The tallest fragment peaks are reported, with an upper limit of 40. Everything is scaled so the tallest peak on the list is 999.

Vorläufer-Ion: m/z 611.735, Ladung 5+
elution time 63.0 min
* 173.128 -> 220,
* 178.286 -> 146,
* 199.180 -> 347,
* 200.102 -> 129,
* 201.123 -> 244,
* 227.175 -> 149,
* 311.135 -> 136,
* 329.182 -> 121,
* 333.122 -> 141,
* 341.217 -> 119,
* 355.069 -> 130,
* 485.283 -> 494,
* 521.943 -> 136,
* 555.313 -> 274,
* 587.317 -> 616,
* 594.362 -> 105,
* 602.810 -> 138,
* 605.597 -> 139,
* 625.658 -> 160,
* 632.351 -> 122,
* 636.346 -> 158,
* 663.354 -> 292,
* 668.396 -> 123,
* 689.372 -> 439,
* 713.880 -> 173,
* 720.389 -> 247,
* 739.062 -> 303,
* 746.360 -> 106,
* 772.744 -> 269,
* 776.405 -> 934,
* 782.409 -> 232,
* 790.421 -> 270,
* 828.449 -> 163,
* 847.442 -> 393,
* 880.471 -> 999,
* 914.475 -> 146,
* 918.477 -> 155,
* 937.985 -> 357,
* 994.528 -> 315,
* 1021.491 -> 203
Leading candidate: LLEAQIATGGIIDPVHSHRVPVDVAYQR [fairly confident, 90%]
Modifications: none
Bonds covered: 11 of 27
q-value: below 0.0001
Precursor neutral mass: 3053.639 Da
Residues the ladder does not order: E3-Q5, G9-I11, P14-V15, S17-D23, V24-R28
Interpreted peaks: 199.180 [a2+]; 200.102 [AQ internal]; 227.175 [b2+]; 329.182 [TGGI internal]; 341.217 [GGII internal]; 521.943 [y13+++]; 555.313 [b5+]; 587.317 [y15+++]; 625.658 [y16+++]; 636.346 [y5+]; 663.354 [y17+++]; 668.396 [b6+]; 713.880 [y12++]; 739.062 [y20+++]; 772.744 [y21+++]; 782.409 [y13++]; 880.471 [y15++]; 918.477 [b18-NH3++]; 937.985 [y16++]; 994.528 [y17++]

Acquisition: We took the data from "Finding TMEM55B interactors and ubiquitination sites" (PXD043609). Organism: Homo sapiens. The sample: strain: U2OS; material: cells; genotype: overexpression of TMEM55B-GFP; extract: GFP immunoprecipitation, gel bands. Cleaved with trypsin. Fragmentation by HCD; spectra measured on Orbitrap Fusion Lumos.